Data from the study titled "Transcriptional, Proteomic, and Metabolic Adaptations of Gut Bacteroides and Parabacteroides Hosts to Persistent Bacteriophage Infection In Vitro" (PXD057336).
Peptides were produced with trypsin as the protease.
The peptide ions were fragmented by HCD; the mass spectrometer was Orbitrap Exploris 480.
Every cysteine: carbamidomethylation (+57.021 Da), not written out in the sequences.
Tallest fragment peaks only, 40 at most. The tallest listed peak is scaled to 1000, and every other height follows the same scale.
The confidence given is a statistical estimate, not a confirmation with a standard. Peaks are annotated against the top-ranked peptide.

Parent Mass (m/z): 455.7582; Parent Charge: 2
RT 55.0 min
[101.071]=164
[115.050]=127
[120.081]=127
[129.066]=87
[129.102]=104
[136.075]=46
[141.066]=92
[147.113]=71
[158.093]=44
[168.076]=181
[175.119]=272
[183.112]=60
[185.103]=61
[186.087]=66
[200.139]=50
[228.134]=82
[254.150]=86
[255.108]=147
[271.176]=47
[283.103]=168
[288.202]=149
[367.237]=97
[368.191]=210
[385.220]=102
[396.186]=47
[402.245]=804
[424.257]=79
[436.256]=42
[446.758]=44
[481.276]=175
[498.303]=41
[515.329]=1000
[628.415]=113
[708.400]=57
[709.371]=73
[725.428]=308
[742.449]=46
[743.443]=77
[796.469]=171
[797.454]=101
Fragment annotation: y1 +R 175.119, y2 +L 288.202, y3 +N 402.245, y4 +I 515.329, y5 +I 628.415, y6 +N[-17.0265] 725.428, y7 +A 796.469, b2 +GG 115.050, b3 +A 186.087, b4 +N[-17.0265] 283.103, b5 +I 396.186, y2-17 271.176, y3-17 385.220, y4-17 498.303, y6-17 708.400, b3-18 168.076, a3 158.093, a4 255.108, a5 368.191, precursor-18^2 446.758, int GA-28 101.071, int GA 129.066, int IN-28 200.139, int IN 228.134
Proposed sequence: GGAN[-17.0265]IINLR
How sure: more likely than not
Other possibilities: none